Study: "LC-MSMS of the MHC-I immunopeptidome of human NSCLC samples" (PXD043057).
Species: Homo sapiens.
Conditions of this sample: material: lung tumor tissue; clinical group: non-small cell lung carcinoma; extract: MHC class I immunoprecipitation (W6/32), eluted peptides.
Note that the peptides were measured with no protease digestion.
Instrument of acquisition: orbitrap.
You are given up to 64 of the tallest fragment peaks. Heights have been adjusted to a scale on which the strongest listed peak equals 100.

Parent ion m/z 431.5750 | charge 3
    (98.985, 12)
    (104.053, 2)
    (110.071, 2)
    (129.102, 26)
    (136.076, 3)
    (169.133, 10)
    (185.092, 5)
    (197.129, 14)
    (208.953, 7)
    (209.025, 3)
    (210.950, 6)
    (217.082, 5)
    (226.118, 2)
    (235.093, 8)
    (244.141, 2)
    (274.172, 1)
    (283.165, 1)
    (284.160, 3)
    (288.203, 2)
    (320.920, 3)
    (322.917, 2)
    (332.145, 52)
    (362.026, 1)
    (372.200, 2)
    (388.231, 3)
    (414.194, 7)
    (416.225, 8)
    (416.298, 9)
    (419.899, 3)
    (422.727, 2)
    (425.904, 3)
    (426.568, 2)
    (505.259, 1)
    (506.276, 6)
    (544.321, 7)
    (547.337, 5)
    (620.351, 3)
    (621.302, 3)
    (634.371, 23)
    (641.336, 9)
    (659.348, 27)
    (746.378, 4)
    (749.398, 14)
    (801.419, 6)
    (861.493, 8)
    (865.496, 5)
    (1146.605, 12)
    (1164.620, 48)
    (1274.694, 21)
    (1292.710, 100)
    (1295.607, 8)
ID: SRATKDSMIRK (99%)
Mods: none
Formula: C52H97N19O17S
Monoisotopic mass: 1291.7031 Da
Precursor error: +0.1 ppm
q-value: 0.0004
Measured neutral mass: 1291.703 Da
Residues the ladder does not order: S1-R2, A3-T4, I9-R10
Peak labels:
m/z 416.298: y3 +IRK
m/z 547.337: y4 +M
m/z 274.172: y4++
m/z 634.371: y5 +S
m/z 749.398: y6 +D
m/z 244.141: b2 +SR
m/z 416.225: b4 +AT
m/z 544.321: b5 +K
m/z 659.348: b6 +D
m/z 746.378: b7 +S
m/z 1146.605: b10 +MIR
m/z 129.102: y1-H2O
m/z 641.336: b6-H2O
m/z 388.231: a4
m/z 425.904: precursor-NH3+++
m/z 1292.710: precursor
m/z 104.053: imm(M)